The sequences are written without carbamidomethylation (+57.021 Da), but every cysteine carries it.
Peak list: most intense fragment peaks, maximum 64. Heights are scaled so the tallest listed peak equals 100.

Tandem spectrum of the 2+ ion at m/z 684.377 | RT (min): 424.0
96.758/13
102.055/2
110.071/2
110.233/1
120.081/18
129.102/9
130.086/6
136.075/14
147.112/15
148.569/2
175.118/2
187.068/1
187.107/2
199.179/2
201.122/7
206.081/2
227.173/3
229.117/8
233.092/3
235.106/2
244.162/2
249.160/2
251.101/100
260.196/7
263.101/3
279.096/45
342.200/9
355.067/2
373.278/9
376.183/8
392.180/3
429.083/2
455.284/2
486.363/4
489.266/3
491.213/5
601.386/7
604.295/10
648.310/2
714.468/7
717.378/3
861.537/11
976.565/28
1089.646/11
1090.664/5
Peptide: DYIDFLDILIK [99%]
PTMs: none | Elemental formula: C66H102N12O19 | Monoisotopic mass: 1366.7384 Da | Intensity explained: 86% | Cleavages seen: 9 of 10 | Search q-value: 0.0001 | Protein: Cytochrome P450 (TRIADDRAFT_50444, B3S1D7) | Precursor neutral mass: 1366.739 Da | Residues whose order the peaks leave open: D1-Y2
Fragment ions: {"251.101": "a2", "279.096": "b2", "976.565": "y8", "120.081": "immonium F", "147.112": "y1", "136.075": "immonium Y", "861.537": "y7", "1089.646": "y9", "342.200": "int LDI", "129.102": "y1-H2O", "373.278": "y3", "229.117": "int ID", "376.183": "int IDF", "714.468": "y6", "201.122": "int ID-CO", "260.196": "y2", "601.386": "y5", "130.086": "y1-NH3", "491.213": "int DFLD", "486.363": "y4", "392.180": "b3", "263.101": "int DF", "489.266": "int IDFL", "227.173": "int IL", "455.284": "int LDIL", "235.106": "int DF-CO", "199.179": "int IL-CO"}

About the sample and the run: Organism of origin: Trichoplax sp. H2. Experimental condition: material: whole animals. Proteins were subjected to digestion with trypsin. Measured on Q Exactive (HCD).